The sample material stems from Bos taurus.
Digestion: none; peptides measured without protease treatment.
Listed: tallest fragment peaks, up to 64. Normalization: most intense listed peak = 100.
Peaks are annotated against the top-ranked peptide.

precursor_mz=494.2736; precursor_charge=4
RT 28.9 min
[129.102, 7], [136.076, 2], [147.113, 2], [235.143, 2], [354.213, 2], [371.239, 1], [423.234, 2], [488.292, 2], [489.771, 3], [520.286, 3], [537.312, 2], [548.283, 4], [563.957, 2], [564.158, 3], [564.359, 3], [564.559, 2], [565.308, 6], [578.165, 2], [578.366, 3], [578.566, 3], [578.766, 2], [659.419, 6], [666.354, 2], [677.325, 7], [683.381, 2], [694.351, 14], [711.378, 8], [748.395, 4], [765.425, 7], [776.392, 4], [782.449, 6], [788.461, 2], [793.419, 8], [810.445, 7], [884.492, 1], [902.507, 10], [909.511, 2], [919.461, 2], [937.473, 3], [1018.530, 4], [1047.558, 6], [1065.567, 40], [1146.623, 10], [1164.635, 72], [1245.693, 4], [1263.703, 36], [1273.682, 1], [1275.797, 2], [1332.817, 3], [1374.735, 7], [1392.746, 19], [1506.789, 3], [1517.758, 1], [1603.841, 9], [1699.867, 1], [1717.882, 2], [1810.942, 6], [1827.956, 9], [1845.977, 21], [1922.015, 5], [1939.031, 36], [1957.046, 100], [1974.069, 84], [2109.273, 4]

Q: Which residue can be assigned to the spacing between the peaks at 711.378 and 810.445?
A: The distance between the peaks is 99.067, which fits the residue mass of valine (V), 99.068.

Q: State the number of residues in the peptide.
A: 16 residues long.

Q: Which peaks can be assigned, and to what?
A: 147.113 y1+, 659.419 y5+, 788.461 y6+, 902.507 y7+, 1065.567 y8+, 1164.635 y9+, 1263.703 y10+, 1392.746 y11+, 1506.789 y12+, 1603.841 y13+, 1717.882 y14+, 1845.977 y15+, 129.102 b2++, 371.239 b3+, 711.378 b6+, 810.445 b7+, 909.511 b8+, 1827.956 b15+, 884.492 y7-H2O+, 1047.558 y8-H2O+, 1146.623 y9-H2O+, 1245.693 y10-H2O+, 1374.735 y11-H2O+, 1699.867 y14-H2O+, 354.213 b3-NH3+, 565.308 b5-NH3+, 694.351 b6-NH3+, 793.419 b7-NH3+, 1810.942 b15-NH3+, 683.381 a6+, 782.449 a7+, 489.771 parent-H2O++++, 1974.069 parent+, 136.076 immonium Y

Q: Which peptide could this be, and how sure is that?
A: KKNPNEVVYNELRKDK
Match confidence: confident, 99%

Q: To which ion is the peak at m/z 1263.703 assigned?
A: What appears at m/z 1263.703 is y10+, namely the last 10 residues (VVYNELRKDK), charge 1+.

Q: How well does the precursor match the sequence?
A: Referenced to the computed m/z of 494.2746, the error is -2.1 ppm.